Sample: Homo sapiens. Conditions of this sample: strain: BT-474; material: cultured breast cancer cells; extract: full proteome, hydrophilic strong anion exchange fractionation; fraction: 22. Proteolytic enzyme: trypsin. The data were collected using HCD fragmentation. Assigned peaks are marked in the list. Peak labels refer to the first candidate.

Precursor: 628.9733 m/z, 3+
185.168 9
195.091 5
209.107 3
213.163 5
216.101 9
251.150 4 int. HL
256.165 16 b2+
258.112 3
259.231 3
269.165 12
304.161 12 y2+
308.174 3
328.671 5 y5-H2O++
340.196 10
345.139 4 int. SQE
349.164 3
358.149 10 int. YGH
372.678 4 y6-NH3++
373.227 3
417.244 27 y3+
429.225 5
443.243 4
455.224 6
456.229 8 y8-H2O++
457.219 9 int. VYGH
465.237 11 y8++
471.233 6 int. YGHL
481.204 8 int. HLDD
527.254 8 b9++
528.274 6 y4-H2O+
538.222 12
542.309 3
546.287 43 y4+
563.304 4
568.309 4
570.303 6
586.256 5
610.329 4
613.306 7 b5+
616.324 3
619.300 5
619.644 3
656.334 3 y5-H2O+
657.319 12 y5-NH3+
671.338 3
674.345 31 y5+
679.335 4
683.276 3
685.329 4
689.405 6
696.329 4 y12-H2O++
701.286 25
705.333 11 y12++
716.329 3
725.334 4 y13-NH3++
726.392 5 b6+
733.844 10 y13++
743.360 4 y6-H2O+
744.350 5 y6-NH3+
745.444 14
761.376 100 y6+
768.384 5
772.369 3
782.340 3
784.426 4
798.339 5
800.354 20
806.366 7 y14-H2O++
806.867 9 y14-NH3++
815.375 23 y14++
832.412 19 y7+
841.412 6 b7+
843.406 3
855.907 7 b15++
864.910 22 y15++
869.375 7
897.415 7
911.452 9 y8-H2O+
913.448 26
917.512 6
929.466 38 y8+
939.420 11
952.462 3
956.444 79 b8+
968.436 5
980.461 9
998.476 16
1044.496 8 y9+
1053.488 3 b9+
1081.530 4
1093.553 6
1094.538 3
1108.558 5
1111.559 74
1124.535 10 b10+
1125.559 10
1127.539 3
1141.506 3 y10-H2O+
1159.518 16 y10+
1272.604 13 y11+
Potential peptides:
1. [Carbamyl]-IVYGHLDDPASQEIER, near certain, 99%
Mods: carbamylation on the N-terminus
Calculated monoisotopic mass: 1883.9014 Da
Explained intensity: 60%
Bonds covered: 15 of 15
From protein: Aconitate hydratase, mitochondrial (ACO2, Q99798)
Taxon: Homo sapiens
Precursor neutral mass: 1883.898 Da
Stretches of unproven order: none